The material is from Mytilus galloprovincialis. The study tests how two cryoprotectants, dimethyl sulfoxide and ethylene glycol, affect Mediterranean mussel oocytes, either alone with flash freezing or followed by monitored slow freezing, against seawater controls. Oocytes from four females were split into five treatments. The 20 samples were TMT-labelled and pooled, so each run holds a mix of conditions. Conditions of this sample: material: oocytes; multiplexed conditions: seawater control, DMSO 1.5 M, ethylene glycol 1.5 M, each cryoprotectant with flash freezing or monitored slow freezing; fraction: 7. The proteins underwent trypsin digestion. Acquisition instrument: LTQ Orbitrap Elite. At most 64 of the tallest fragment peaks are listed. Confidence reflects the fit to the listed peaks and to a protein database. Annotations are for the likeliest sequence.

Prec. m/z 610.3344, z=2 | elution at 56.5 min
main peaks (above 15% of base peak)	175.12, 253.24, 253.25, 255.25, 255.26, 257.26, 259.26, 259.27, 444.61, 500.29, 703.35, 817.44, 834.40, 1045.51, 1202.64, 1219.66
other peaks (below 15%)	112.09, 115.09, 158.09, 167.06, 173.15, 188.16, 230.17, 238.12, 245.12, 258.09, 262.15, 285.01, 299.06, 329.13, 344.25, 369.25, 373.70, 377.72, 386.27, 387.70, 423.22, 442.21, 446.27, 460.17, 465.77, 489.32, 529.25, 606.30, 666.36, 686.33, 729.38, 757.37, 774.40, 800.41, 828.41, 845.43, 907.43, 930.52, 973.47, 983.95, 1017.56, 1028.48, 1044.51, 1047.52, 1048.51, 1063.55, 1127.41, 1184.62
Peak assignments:
y1 +R 175.12
y2 +S 262.15
y4 +AI 446.27
y5 +C[Carbamidomethyl] 606.30
y6 +P 703.35
y7 +M 834.40
b1 +[TMT6plex]-R 386.27
b4 +MPC[Carbamidomethyl] 774.40
b4++ 387.70
b5 +A 845.43
b5++ 423.22
y1-NH3 158.09
y2-NH3 245.12
y6-NH3 686.33
b2-NH3 500.29
b4-NH3 757.37
b5-NH3 828.41
a2 489.32
a5 817.44
precursor 1219.66
int(PC[Carbamidomethyl]A) 329.13
int(PC[Carbamidomethyl]AI) 442.21
int(MPC[Carbamidomethyl]A) 460.17
int(PC[Carbamidomethyl]AIS) 529.25
immonium R-NH3 112.09
cleaved tag 230.17
Possible sequences:
1) [TMT6plex]-RMPC[Carbamidomethyl]AISR: confident
Mods: a TMT 6/10/11-plex tag on the N-terminus and carbamidomethylation on C4; Formula: C47[13C]4H91N16[15N]O13S2; Explained intensity: 37%; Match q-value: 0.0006; Protein: Vitellogenin domain-containing protein (MGAL_10B076141, A0A8B6HLJ4); Location: 532-539; Order not shown by the fragments: none